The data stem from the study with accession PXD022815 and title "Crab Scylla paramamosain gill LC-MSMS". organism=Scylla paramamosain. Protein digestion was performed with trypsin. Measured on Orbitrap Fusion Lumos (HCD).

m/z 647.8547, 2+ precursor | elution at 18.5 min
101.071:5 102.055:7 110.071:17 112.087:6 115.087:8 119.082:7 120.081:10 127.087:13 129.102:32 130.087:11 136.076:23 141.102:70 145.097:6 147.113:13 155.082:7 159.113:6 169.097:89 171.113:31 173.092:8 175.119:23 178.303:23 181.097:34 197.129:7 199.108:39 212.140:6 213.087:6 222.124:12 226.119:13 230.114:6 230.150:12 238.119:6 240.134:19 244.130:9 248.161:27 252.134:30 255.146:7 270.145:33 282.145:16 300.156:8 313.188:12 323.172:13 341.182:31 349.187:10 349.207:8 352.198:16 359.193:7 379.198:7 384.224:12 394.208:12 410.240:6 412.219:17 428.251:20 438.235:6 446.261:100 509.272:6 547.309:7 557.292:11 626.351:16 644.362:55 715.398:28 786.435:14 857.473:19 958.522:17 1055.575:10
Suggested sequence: APAPTAAAPTPTTK
Posterior probability: 99%
Other contenders: none in contention
Calculated monoisotopic mass: 1293.6929 Da | Precursor mass error: +1.5 ppm | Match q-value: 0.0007 | Observed mass: 1293.695 Da | Order not shown by the fragments: A1-P2
Fragment assignments: 446.261 = y4 | 169.097 = b2 | 141.102 = a2 | 644.362 = y6 | 199.108 = int PT | 181.097 = int PT-H2O | 270.145 = int APT | 129.102 = y1-H2O | 171.113 = int PT-CO | 341.182 = int APTA | 252.134 = int APT-H2O | 715.398 = y7 | 248.161 = y2 | 428.251 = y4-H2O | 240.134 = b3 | 857.473 = y9 | 412.219 = int PTAAA | 958.522 = y10 | 282.145 = int TPT-H2O | 626.351 = y6-H2O | 786.435 = y8 | 147.113 = y1 | 226.119 = int TAA-H2O | 230.150 = y2-H2O | 222.124 = b3-H2O | 130.087 = y1-NH3 | 1055.575 = y11 | 244.130 = int TAA | 173.092 = int TA | 349.207 = y3 | 300.156 = int TPT | 155.082 = int TA-H2O | 547.309 = y5 | 509.272 = b6 | 212.140 = a3 | 410.240 = a5 | 438.235 = b5 | 145.097 = int TA-CO